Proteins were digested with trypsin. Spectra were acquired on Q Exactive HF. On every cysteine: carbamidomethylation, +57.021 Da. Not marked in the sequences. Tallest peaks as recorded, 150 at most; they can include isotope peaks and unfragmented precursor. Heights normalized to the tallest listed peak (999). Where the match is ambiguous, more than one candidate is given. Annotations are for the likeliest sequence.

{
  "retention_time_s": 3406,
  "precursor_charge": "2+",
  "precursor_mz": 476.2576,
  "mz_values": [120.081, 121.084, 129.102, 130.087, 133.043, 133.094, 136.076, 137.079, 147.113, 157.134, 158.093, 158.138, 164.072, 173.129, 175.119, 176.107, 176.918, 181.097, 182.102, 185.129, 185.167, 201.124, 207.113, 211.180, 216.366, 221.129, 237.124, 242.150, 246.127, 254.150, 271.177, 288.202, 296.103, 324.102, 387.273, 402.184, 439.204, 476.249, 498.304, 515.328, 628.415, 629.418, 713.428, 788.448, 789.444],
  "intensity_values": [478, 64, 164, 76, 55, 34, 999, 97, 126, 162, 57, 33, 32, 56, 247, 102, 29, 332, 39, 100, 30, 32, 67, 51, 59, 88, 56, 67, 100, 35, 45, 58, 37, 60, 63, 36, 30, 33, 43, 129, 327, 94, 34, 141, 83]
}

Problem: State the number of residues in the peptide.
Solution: Length: 7 residues.

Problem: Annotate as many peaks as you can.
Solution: 175.12 (y1 +R); 288.20 (y2 +L); 387.27 (y3 +V); 515.33 (y4 +Q); 628.42 (y5 +L); 788.45 (y6 +C); 324.10 (b2 +YC); 158.09 (y1-NH3); 271.18 (y2-NH3); 498.30 (y4-NH3); 296.10 (a2); 242.15 (internal LQ); 402.18 (internal CLQ); 133.04 (imm C(cam)); 136.08 (imm Y); 137.08 (imm Y isotope); 629.42 (y5 isotope); 789.44 (y6 isotope)

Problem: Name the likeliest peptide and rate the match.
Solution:
1. YCLQVLR (99%)

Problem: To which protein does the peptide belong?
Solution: Pseudouridine synthase (rluC, B4ETC1, Proteus mirabilis), residues 307 to 313.

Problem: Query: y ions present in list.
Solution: y1, y2, y3, y4, y5 and y6.